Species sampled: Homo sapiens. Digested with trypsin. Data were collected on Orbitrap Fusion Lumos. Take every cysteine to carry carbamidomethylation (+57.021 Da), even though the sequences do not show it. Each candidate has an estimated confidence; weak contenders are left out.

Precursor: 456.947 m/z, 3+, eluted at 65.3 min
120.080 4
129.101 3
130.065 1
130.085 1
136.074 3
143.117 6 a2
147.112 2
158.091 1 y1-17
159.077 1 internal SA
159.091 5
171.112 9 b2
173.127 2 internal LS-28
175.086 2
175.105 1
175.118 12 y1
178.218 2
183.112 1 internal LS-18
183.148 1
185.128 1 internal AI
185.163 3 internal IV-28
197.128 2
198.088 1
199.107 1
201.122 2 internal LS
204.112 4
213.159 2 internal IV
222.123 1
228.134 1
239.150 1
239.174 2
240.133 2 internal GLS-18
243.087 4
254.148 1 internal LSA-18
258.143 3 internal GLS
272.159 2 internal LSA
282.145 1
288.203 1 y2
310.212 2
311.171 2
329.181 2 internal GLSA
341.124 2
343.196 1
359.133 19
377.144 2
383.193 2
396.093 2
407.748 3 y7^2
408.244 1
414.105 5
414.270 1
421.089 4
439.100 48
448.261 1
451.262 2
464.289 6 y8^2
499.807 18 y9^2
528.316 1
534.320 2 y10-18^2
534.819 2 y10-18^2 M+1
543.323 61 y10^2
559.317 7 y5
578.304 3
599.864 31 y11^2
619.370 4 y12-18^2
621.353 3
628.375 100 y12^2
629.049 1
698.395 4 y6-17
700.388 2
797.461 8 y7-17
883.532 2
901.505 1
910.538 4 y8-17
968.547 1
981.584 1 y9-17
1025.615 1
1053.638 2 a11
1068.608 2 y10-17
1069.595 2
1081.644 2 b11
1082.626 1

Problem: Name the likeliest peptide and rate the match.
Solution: LGLSAIVRPSSIR [99%]

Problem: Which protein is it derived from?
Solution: Phosphatidate cytidylyltransferase, mitochondrial (TAMM41, Q96BW9), residues 291 to 303.

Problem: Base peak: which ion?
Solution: m/z 628.375 is due to y12^2, that is, the last 12 residues (GLSAIVRPSSIR), charge 2+.

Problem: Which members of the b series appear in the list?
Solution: b2 and b11.

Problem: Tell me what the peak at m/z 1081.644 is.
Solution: At m/z 1081.644: b11, corresponding to the first 11 residues (LGLSAIVRPSS), charge 1+.